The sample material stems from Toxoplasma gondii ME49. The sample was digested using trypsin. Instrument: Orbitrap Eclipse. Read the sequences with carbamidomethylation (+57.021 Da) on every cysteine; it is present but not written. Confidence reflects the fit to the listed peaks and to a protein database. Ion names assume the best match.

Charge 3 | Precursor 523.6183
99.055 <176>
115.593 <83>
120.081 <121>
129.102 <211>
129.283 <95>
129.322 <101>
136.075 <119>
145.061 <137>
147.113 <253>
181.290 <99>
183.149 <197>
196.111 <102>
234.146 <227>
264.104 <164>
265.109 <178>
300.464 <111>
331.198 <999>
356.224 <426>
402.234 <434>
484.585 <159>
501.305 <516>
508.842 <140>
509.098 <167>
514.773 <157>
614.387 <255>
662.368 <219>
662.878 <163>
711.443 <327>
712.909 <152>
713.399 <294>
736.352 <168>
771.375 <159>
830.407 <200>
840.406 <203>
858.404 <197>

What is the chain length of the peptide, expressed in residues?
Peptide length = 16 residues.

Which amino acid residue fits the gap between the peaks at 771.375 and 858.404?
Between the peaks lies a gap of 87.029, matching serine (S), for which the residue mass is 87.032.

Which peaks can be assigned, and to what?
- 147.113: y1 +K
- 234.146: y2 +S
- 331.198: y3 +P
- 402.234: y4 +A
- 501.305: y5 +V
- 614.387: y6 +L
- 711.443: y7 +P
- 356.224: y7^2+
- 662.368: y13^2+
- 145.061: b2 +GS
- 771.375: b8
- 858.404: b9 +S
- 129.102: y1-H2O
- 840.406: b9-H2O
- 830.407: a9

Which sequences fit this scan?
GSTQRPGSSPLVAPSK
Probability correct: 0.99

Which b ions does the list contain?
b2, b8 and b9.